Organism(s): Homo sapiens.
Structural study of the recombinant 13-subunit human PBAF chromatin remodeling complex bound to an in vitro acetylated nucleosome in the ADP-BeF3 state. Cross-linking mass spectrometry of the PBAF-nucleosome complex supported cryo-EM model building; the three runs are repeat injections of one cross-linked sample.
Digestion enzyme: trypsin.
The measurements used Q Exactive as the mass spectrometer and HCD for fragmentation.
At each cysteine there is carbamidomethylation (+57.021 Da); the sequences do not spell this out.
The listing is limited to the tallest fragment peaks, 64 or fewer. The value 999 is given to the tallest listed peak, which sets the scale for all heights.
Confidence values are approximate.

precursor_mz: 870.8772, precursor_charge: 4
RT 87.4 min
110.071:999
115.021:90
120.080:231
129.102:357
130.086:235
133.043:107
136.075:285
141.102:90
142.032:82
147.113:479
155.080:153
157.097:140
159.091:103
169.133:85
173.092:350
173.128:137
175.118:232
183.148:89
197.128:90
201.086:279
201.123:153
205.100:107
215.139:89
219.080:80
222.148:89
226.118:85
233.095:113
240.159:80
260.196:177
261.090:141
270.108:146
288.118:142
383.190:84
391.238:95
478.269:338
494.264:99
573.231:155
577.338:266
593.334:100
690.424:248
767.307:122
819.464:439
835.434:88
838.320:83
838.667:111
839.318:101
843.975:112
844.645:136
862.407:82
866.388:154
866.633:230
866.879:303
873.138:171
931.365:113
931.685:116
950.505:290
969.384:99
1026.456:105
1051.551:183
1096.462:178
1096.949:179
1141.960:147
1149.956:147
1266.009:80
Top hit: AESLIHCSQCENSGHPSCLDM[Oxidation]TMELVSMIK
Confidence: fairly confident, 90%
Competing matches: nothing close
Modified residues: oxidation on M21
Precursor error: -4.6 ppm
Share of listed intensity explained: 58%
Backbone bonds with an ion: 13 of 29
Protein: PHD finger protein 10 (PHF10, Q8WUB8)
Protein positions: 395-424
Precursor neutral mass: 3479.480 Da
Peak assignments: imm(H) (110.07), y1-H2O (129.10), y1-NH3 (130.09), imm(C(cam)) (133.04), y1 (147.11), a2 (173.09), SL-CO internal (173.13), b2 (201.09), SL internal (201.12), TM-CO internal (205.10), SM internal (219.08), TM internal (233.10), y2 (260.20), ME internal (261.09), b3-H2O (270.11), b3 (288.12), b4-H2O (383.19), y3 (391.24), y4 (478.27), PSCLD internal (573.23), y5 (577.34), y6 (690.42), y7 (819.46), y8 (950.51), b9 (1026.46), y9 (1051.55), b20²⁺ (1141.96), b22²⁺ (1266.01)